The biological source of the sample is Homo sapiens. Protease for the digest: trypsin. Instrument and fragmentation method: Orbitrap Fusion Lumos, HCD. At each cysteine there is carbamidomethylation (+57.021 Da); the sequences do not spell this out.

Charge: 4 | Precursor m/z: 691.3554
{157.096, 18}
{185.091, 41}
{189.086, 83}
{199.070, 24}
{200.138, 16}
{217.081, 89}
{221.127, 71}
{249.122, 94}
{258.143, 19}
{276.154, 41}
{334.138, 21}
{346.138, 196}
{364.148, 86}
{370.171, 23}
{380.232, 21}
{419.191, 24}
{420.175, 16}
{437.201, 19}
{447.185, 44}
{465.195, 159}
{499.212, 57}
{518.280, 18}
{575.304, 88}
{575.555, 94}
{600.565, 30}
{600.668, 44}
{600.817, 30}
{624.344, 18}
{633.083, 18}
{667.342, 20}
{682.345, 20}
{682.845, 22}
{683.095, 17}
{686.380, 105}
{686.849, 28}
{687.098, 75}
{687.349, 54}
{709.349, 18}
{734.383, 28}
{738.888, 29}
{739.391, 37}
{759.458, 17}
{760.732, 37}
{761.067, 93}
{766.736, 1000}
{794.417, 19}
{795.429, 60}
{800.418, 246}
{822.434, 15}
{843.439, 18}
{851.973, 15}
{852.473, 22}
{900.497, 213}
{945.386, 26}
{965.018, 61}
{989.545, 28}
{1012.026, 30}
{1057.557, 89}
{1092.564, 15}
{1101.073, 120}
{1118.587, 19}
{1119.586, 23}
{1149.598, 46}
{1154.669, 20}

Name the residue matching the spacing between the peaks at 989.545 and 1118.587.
The observed gap, 129.042, agrees with the residue mass of glutamate (E), 129.043.

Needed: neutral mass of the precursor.
First m/z − 1.00728, then × 4: 2761.392 Da.

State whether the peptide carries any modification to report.
No modification to report.

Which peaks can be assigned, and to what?
mz,ion
276.154,y2 +EK
518.280,y4 +LE
759.458,y6 +LK
380.232,y6^2
989.545,y8 +TE
1118.587,y9 +E
738.888,y12^2 +TEK
795.429,y13^2 +L
851.973,y14^2 +I
900.497,y15^2 +P
600.668,y15^3
965.018,y16^2 +E
1057.557,y18^2 +GQ
1101.073,y19^2 +S
734.383,y19^3
1149.598,y20^2 +P
766.736,y20^3
800.418,y21^3 +T
600.565,y21^4
217.081,b2 +DT
364.148,b3 +F
465.195,b4 +T
258.143,y2-H2O
1092.564,y19-NH3^2
199.070,b2-H2O
346.138,b3-H2O
447.185,b4-H2O
945.386,b9-H2O
189.086,a2
437.201,a4
686.849,p-H2O^4
687.098,p-NH3^4
157.096,internal-PS-CO
185.091,internal-PS
221.127,internal-TF-CO
249.122,internal-TF
370.171,internal-PSGQ
499.212,internal-PSGQE
600.817,y21^4 isotope
687.349,p-NH3^4 isotope
739.391,y12^2 isotope
852.473,y14^2 isotope
1119.586,y9 isotope

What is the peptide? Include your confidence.
DTFTPSGQEPILTEKETELKLEEK
Assignment confidence: 99%